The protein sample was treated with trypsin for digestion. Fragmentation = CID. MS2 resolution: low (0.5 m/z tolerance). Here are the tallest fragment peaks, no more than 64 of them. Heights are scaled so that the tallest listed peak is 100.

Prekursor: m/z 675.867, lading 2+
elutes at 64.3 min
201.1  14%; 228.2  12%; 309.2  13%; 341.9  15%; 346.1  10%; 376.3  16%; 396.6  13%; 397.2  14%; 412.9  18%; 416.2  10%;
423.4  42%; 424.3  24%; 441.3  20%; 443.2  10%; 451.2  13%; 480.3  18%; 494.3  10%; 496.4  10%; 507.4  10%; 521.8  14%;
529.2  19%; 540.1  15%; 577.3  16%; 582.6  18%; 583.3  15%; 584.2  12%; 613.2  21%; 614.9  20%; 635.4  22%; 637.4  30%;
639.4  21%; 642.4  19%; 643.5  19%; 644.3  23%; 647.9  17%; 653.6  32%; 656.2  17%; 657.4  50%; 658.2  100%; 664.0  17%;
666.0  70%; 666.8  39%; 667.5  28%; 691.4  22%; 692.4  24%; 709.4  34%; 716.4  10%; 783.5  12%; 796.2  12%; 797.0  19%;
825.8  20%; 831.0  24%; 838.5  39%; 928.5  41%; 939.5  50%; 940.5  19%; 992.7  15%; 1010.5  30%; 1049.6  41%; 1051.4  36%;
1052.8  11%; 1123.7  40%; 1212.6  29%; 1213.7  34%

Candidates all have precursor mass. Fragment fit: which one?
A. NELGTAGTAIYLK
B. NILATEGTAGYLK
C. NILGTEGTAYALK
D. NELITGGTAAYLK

B, sequence NILATEGTAGYLK. Count of matched b and y ions: 3 for A, 10 for B, 5 for C and 5 for D.

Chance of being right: 0.99
Peak labels:
b(2)	228.2
y(3)	423.4
y(4)	480.3
b(5)-NH3	496.4
y(6)-NH3	635.4
b(6)	642.4
y(7)-H2O	691.4
y(7)-NH3	692.4
y(7)	709.4
b(8)-NH3	783.5
y(8)	838.5
b(10)	928.5
y(9)	939.5
y(9) M+1	940.5
y(10)	1010.5
y(11)	1123.7